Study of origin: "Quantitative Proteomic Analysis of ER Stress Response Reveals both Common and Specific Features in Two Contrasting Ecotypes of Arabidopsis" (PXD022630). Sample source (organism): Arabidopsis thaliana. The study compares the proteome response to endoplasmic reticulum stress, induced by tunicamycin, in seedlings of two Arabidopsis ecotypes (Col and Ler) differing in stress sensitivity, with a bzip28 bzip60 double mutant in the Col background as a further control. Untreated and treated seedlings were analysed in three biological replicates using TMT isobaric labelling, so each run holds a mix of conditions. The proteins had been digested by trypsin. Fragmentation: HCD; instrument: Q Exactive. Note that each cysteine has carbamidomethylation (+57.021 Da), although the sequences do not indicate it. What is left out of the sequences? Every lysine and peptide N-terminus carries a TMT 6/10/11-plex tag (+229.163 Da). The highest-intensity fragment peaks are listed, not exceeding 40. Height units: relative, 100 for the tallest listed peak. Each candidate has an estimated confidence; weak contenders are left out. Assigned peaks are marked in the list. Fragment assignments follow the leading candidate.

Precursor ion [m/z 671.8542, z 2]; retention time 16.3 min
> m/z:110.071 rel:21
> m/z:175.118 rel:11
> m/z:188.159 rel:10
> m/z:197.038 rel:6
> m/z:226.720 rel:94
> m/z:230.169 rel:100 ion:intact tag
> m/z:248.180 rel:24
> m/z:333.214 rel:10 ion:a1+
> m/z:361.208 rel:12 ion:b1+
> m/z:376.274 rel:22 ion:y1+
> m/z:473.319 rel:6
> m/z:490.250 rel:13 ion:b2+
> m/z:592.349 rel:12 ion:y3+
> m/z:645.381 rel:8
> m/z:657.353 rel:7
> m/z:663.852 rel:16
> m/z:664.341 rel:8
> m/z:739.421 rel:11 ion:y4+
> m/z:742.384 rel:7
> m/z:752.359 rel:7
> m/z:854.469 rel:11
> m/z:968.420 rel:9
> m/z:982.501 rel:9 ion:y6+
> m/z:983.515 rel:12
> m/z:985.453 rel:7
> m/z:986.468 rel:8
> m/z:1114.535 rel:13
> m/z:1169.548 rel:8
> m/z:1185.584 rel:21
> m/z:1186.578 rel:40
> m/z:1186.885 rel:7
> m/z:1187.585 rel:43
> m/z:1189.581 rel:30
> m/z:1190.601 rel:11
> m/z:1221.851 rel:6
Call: MENFSEK [90%]
PTMs: only the fixed ones | Chemical formula: C53[13C]8H97N11[15N]2O18S | Explained intensity: 30% | Bonds covered: 5 of 6 | Stretches of unproven order: S5-E6